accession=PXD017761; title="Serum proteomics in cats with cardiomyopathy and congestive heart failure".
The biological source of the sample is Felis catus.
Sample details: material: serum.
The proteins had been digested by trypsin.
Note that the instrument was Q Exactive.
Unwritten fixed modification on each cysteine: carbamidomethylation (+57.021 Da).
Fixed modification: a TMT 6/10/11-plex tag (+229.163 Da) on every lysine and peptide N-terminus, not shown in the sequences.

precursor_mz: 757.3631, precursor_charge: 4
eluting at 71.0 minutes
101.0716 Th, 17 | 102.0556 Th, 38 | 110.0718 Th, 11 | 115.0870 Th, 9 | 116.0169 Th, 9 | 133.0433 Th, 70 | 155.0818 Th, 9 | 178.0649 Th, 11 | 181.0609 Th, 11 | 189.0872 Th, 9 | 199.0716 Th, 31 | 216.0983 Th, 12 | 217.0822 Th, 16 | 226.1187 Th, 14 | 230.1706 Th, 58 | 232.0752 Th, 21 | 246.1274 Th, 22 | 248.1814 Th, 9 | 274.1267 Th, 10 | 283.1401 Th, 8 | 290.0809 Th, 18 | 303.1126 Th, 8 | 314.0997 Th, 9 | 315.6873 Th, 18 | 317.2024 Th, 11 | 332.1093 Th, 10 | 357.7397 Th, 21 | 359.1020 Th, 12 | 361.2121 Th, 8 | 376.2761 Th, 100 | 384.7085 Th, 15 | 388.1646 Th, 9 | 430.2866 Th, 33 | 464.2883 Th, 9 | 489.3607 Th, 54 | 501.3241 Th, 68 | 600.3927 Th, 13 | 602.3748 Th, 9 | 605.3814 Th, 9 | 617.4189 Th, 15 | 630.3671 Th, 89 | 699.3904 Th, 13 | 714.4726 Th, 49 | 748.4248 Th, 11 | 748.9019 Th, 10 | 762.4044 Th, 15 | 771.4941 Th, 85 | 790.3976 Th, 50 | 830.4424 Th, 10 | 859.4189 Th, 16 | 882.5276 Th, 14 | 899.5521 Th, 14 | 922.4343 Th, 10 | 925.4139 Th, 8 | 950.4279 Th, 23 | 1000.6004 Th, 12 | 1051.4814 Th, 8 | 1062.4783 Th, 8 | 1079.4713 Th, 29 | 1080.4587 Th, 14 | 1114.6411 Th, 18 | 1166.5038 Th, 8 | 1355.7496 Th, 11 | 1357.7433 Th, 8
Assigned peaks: y1 +K (376.28); y2 +L (489.36); y3 +Q (617.42); y4 +P (714.47); y4++ (357.74); y5 +G (771.49); y6 +Q (899.55); y7 +T (1000.60); y8 +N (1114.64); b1 +S (317.20); b2 +L (430.29); b3 +A (501.32); b4 +E (630.37); b5 +C (790.40); b6 +C (950.43); b7 +E (1079.47); b8 +S (1166.50); y3-NH3 (600.39); y6-NH3 (882.53); a4 (602.37); a5 (762.40); a6 (922.43); a7 (1051.48); int GP (155.08); int ES-CO (189.09); int ES-H2O (199.07); int NT (216.10); int ES (217.08); int PQ (226.12); int AC (232.08); int QGP (283.14); int EC (290.08); int AAC (303.11); int SED-H2O (314.10); int SED (332.11); int CIN (388.16); Q immonium (101.07); E immonium (102.06); C(cam) immonium (133.04); tag ion (230.17)
Sequence: SLAECCESEDSAACINTQGPQLK [99%]
Elemental formula: C117[13C]8H206N32[15N]2O46S3
Calculated monoisotopic mass: 3025.4197 Da
Matched intensity: 80%
Source protein: Vitamin D-binding protein (GC, A0ABI7XRM3)
Residues: 371-393
Organism: Felis catus
Observed mass: 3025.423 Da